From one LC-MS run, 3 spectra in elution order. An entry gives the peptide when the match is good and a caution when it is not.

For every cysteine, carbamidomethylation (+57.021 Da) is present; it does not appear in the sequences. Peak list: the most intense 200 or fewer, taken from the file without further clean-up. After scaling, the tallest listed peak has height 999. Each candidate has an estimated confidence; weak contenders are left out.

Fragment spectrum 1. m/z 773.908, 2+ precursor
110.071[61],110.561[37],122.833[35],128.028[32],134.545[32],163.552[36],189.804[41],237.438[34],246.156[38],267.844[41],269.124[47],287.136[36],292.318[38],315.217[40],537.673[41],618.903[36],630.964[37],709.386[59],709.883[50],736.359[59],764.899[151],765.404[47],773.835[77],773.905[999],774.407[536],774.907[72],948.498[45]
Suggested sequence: RPVTETGPAPSHAAR (weak)
What each peak is:
* 110.07 = H immonium
* 246.16 = y2
* 709.39 = y7
* 764.90 = prec-H2O 2+
* 765.40 = prec-H2O 2+ M+1
* 773.91 = prec 2+
* 774.41 = prec 2+ M+1
* 774.91 = prec 2+ M+2

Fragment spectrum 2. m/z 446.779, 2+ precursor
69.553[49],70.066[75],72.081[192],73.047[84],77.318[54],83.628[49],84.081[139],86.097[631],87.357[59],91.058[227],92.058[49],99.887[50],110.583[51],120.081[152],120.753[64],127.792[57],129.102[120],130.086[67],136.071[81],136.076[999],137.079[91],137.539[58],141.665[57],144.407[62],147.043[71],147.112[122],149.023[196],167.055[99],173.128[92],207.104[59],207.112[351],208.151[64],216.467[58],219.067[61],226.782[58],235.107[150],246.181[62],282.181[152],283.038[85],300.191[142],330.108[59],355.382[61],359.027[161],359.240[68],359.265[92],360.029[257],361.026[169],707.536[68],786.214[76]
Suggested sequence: YALSVLVK (weak)
What each peak is:
* 72.08 = V immonium
* 84.08 = K-NH3 immonium
* 86.10 = L/I immonium
* 129.10 = y1-H2O
* 130.09 = y1-NH3
* 136.08 = Y immonium
* 137.08 = Y immonium M+1
* 147.11 = y1
* 207.11 = a2
* 235.11 = b2
* 246.18 = y2
* 282.18 = internal LSV-H2O
* 300.19 = internal LSV
* 359.27 = y3

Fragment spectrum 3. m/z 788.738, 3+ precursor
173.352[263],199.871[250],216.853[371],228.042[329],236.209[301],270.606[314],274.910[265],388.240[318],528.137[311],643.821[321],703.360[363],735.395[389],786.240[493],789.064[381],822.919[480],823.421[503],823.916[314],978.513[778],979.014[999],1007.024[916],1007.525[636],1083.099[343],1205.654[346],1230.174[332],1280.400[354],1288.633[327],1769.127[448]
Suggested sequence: unidentified

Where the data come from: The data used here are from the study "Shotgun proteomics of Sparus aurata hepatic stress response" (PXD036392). Species: Sparus aurata. The sample: material: liver; trial: overcrowding; time: 54 days. Enzymatic digestion was performed using trypsin. Spectra were acquired on Q Exactive.